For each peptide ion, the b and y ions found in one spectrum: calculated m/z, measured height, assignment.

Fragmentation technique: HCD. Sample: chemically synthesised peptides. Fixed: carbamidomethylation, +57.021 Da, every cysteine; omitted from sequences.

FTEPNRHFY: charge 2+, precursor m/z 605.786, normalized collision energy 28
mz:182.081 ab:3.8 y1
mz:249.123 ab:19.7 b2
mz:329.150 ab:21.0 y2
mz:368.680 ab:0.8 y5 2+
mz:378.166 ab:3.7 b3
mz:417.206 ab:38.5 y6 2+
mz:441.714 ab:26.5 b7 2+
mz:466.208 ab:4.0 y3
mz:481.728 ab:18.0 y7 2+
mz:515.249 ab:37.9 b8 2+
mz:532.251 ab:22.9 y8 2+
mz:622.310 ab:2.8 y4
mz:736.353 ab:4.6 y5
mz:745.363 ab:8.7 b6
mz:833.405 ab:100.0 y6
mz:882.422 ab:36.4 b7
mz:962.448 ab:30.5 y7
mz:1029.490 ab:0.8 b8
mz:1063.496 ab:10.7 y8

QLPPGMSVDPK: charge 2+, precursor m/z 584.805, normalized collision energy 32
mz:147.113 ab:8.3 y1
mz:242.150 ab:13.2 b2
mz:244.166 ab:100.0 y2
mz:339.203 ab:4.8 b3
mz:415.707 ab:4.4 y8 2+
mz:464.234 ab:28.4 y9 2+
mz:545.293 ab:4.3 y5
mz:676.333 ab:1.5 y6
mz:733.355 ab:6.8 y7
mz:830.408 ab:25.7 y8
mz:927.460 ab:69.6 y9

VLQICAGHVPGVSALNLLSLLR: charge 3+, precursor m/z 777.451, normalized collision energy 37
mz:175.119 ab:23.4 y1
mz:213.160 ab:38.7 b2
mz:288.203 ab:7.4 y2
mz:341.218 ab:56.3 b3
mz:401.287 ab:8.2 y3
mz:440.229 ab:2.2 b8 2+
mz:454.302 ab:4.3 b4
mz:488.319 ab:46.8 y4
mz:489.763 ab:1.0 b9 2+
mz:566.800 ab:3.7 b11 2+
mz:601.403 ab:58.6 y5
mz:614.333 ab:2.0 b5
mz:616.334 ab:3.7 b12 2+
mz:659.850 ab:2.1 b13 2+
mz:676.917 ab:5.3 y13 2+
mz:685.370 ab:2.5 b6
mz:714.487 ab:31.6 y6
mz:742.392 ab:2.0 b7
mz:828.530 ab:69.6 y7
mz:879.451 ab:23.8 b8
mz:939.025 ab:2.1 y18 2+
mz:941.614 ab:29.1 y8
mz:978.519 ab:22.2 b9
mz:995.567 ab:2.0 y19 2+
mz:1012.651 ab:17.1 y9
mz:1059.596 ab:1.0 y20 2+
mz:1099.683 ab:31.6 y10
mz:1116.138 ab:1.0 y21 2+
mz:1132.593 ab:3.9 b11
mz:1198.752 ab:3.2 y11
mz:1231.662 ab:2.8 b12
mz:1255.773 ab:8.5 y12
mz:1352.826 ab:100.0 y13
mz:1389.731 ab:2.9 b14
mz:1451.894 ab:10.6 y14
mz:1645.975 ab:1.3 y16

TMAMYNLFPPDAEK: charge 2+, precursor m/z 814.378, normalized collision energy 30
mz:147.113 ab:2.2 y1
mz:233.095 ab:17.8 b2
mz:276.155 ab:1.0 y2
mz:304.133 ab:31.4 b3
mz:347.193 ab:3.4 y3
mz:435.173 ab:4.4 b4
mz:462.219 ab:1.3 y4
mz:559.272 ab:7.9 y5
mz:598.236 ab:1.1 b5
mz:656.325 ab:100.0 y6
mz:712.279 ab:1.0 b6
mz:803.393 ab:29.5 y7
mz:825.363 ab:3.9 b7
mz:916.477 ab:7.1 y8
mz:972.432 ab:1.4 b8
mz:1030.520 ab:12.6 y9
mz:1193.584 ab:12.4 y10
mz:1324.624 ab:3.8 y11
mz:1395.661 ab:5.3 y12

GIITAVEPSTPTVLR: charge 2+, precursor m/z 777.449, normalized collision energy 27
mz:171.113 ab:4.4 b2
mz:175.119 ab:2.4 y1
mz:284.197 ab:6.1 b3
mz:288.203 ab:1.5 y2
mz:385.245 ab:8.7 b4
mz:435.756 ab:3.9 y8 2+
mz:456.282 ab:9.7 b5
mz:500.277 ab:0.4 y9 2+
mz:555.350 ab:8.6 b6
mz:585.372 ab:5.2 y5
mz:635.854 ab:0.8 y12 2+
mz:684.393 ab:6.9 b7
mz:686.420 ab:0.5 y6
mz:773.452 ab:2.7 y7
mz:870.504 ab:100.0 y8
mz:999.547 ab:53.7 y9
mz:1098.615 ab:39.3 y10
mz:1169.652 ab:14.9 y11
mz:1270.700 ab:14.3 y12

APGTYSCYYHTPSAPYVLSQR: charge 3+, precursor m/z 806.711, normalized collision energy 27
mz:169.097 ab:17.0 b2
mz:175.119 ab:4.0 y1
mz:226.119 ab:7.6 b3
mz:303.178 ab:1.3 y2
mz:327.166 ab:12.7 b4
mz:390.210 ab:5.2 y3
mz:431.743 ab:18.0 y7 2+
mz:467.261 ab:3.4 y8 2+
mz:490.230 ab:5.7 b5
mz:503.294 ab:7.6 y4
mz:559.304 ab:27.6 y10 2+
mz:577.262 ab:1.6 b6
mz:600.743 ab:25.7 b10 2+
mz:602.362 ab:6.3 y5
mz:609.828 ab:10.4 y11 2+
mz:651.266 ab:54.9 b11 2+
mz:678.357 ab:4.3 y12 2+
mz:737.292 ab:1.1 b7
mz:743.309 ab:6.6 b13 2+
mz:759.889 ab:3.6 y13 2+
mz:778.827 ab:8.6 b14 2+
mz:841.420 ab:3.2 y14 2+
mz:862.478 ab:47.2 y7
mz:900.356 ab:2.5 b8
mz:908.885 ab:0.9 b16 2+
mz:921.436 ab:7.1 y15 2+
mz:933.515 ab:7.3 y8
mz:958.420 ab:1.4 b17 2+
mz:964.952 ab:17.2 y16 2+
mz:1020.547 ab:8.0 y9
mz:1046.483 ab:23.0 y17 2+
mz:1063.419 ab:7.2 b9
mz:1097.007 ab:10.4 y18 2+
mz:1117.600 ab:100.0 y10
mz:1125.518 ab:37.4 y19 2+
mz:1174.044 ab:3.9 y20 2+
mz:1218.648 ab:15.1 y11
mz:1301.526 ab:9.6 b11
mz:1355.707 ab:2.8 y12
mz:1485.610 ab:1.1 b13
mz:1518.770 ab:0.9 y13
mz:1556.647 ab:1.1 b14

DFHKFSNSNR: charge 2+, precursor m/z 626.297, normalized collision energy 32
mz:175.119 ab:16.3 y1
mz:376.194 ab:3.2 y3
mz:400.162 ab:50.6 b3
mz:426.720 ab:8.2 y7 2+
mz:490.237 ab:6.9 y4
mz:495.249 ab:74.7 y8 2+
mz:528.257 ab:19.4 b4
mz:568.783 ab:24.9 y9 2+
mz:577.269 ab:33.0 y5
mz:675.325 ab:9.5 b5
mz:724.337 ab:100.0 y6
mz:762.357 ab:3.5 b6
mz:852.432 ab:74.7 y7
mz:989.491 ab:4.8 y8

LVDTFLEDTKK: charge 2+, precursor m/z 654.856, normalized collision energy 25
mz:147.113 ab:6.1 y1
mz:213.160 ab:37.9 b2
mz:275.208 ab:2.4 y2
mz:328.187 ab:14.7 b3
mz:376.255 ab:7.0 y3
mz:429.234 ab:8.9 b4
mz:440.742 ab:1.8 y7 2+
mz:491.282 ab:6.8 y4
mz:548.780 ab:38.7 y9 2+
mz:576.303 ab:5.5 b5
mz:598.314 ab:22.1 y10 2+
mz:620.325 ab:16.6 y5
mz:689.387 ab:2.3 b6
mz:733.409 ab:28.4 y6
mz:818.429 ab:1.8 b7
mz:880.477 ab:23.5 y7
mz:933.456 ab:2.5 b8
mz:981.525 ab:21.2 y8
mz:1034.504 ab:1.8 b9
mz:1096.552 ab:100.0 y9
mz:1162.599 ab:1.4 b10
mz:1195.620 ab:6.5 y10

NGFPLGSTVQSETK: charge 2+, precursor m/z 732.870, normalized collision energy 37
mz:147.113 ab:13.2 y1
mz:172.072 ab:100.0 b2
mz:248.160 ab:17.9 y2
mz:319.140 ab:100.0 b3
mz:377.203 ab:6.2 y3
mz:464.235 ab:36.8 y4
mz:573.804 ab:7.8 y11 2+
mz:592.294 ab:28.9 y5
mz:691.362 ab:14.5 y6
mz:792.410 ab:16.7 y7
mz:879.442 ab:14.9 y8
mz:936.463 ab:84.2 y9
mz:1049.547 ab:32.4 y10
mz:1146.600 ab:89.8 y11

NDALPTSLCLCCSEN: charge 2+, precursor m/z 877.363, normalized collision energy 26
mz:133.061 ab:11.3 y1
mz:230.077 ab:36.8 b2
mz:262.103 ab:7.9 y2
mz:301.114 ab:100.0 b3
mz:414.198 ab:31.9 b4
mz:509.166 ab:12.8 y4
mz:669.197 ab:18.4 y5
mz:699.331 ab:9.9 b7
mz:782.281 ab:7.5 y6
mz:812.415 ab:8.9 b8
mz:942.311 ab:18.7 y7
mz:972.445 ab:7.8 b9
mz:1055.396 ab:9.5 y8
mz:1340.528 ab:83.7 y11

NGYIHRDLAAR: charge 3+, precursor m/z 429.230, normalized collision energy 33
mz:172.072 ab:10.4 b2
mz:175.119 ab:21.6 y1
mz:246.156 ab:3.6 y2
mz:317.193 ab:9.6 y3
mz:335.135 ab:7.1 b3
mz:351.206 ab:20.5 y6 2+
mz:419.736 ab:100.0 y7 2+
mz:430.277 ab:19.2 y4
mz:448.219 ab:0.3 b4
mz:476.278 ab:93.5 y8 2+
mz:545.304 ab:11.1 y5
mz:557.809 ab:25.8 y9 2+
mz:585.278 ab:0.4 b5
mz:586.320 ab:41.7 y10 2+
mz:838.464 ab:0.4 y7

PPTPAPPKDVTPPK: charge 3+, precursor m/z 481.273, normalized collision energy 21
mz:147.113 ab:2.2 y1
mz:171.113 ab:1.5 y3 2+
mz:195.113 ab:1.8 b2
mz:244.166 ab:7.4 y2
mz:296.160 ab:6.8 b3
mz:341.218 ab:26.2 y3
mz:393.729 ab:11.1 b8 2+
mz:442.266 ab:12.4 y4
mz:451.243 ab:22.7 b9 2+
mz:464.250 ab:55.4 b5
mz:489.785 ab:34.2 y9 2+
mz:500.777 ab:11.0 b10 2+
mz:541.334 ab:10.8 y5
mz:551.301 ab:30.5 b11 2+
mz:561.303 ab:7.5 b6
mz:573.830 ab:33.7 y11 2+
mz:599.827 ab:14.9 b12 2+
mz:624.353 ab:17.4 y12 2+
mz:648.353 ab:8.4 b13 2+
mz:656.361 ab:39.8 y6
mz:658.356 ab:2.5 b7
mz:672.880 ab:100.0 y13 2+
mz:784.456 ab:7.1 y7
mz:786.451 ab:2.3 b8
mz:881.509 ab:15.4 y8
mz:978.562 ab:3.0 y9

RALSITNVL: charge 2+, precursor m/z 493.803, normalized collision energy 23
mz:132.102 ab:14.3 y1
mz:231.170 ab:9.9 y2
mz:321.700 ab:5.4 b6 2+
mz:378.722 ab:11.2 b7 2+
mz:428.256 ab:26.5 b8 2+
mz:428.262 ab:26.5 b4
mz:541.346 ab:17.0 b5
mz:642.393 ab:9.2 b6
mz:756.436 ab:100.0 b7
mz:855.505 ab:24.0 b8

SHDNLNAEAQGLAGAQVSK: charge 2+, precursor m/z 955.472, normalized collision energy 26
mz:225.098 ab:73.9 b2
mz:234.145 ab:35.2 y2
mz:333.213 ab:38.7 y3
mz:340.125 ab:42.1 b3
mz:454.168 ab:36.6 b4
mz:461.272 ab:27.2 y4
mz:532.309 ab:14.4 y5
mz:567.252 ab:72.5 b5
mz:589.330 ab:68.0 y6
mz:660.367 ab:58.0 y7
mz:681.295 ab:51.5 b6
mz:725.339 ab:15.4 b15 2+
mz:752.332 ab:43.1 b7
mz:773.452 ab:13.9 y8
mz:789.369 ab:6.5 b16 2+
mz:830.473 ab:62.8 y9
mz:838.903 ab:21.0 b17 2+
mz:881.375 ab:65.3 b8
mz:911.956 ab:25.5 y18 2+
mz:952.412 ab:38.9 b9
mz:958.532 ab:46.9 y10
mz:1029.569 ab:90.6 y11
mz:1080.470 ab:51.0 b10
mz:1137.492 ab:17.8 b11
mz:1158.611 ab:54.8 y12
mz:1229.648 ab:52.2 y13
mz:1250.576 ab:43.5 b12
mz:1321.613 ab:33.5 b13
mz:1343.691 ab:100.0 y14
mz:1378.635 ab:5.6 b14
mz:1449.672 ab:23.7 b15
mz:1456.775 ab:29.6 y15
mz:1570.818 ab:24.2 y16
mz:1577.730 ab:23.1 b16
mz:1676.799 ab:17.8 b17
mz:1685.845 ab:46.8 y17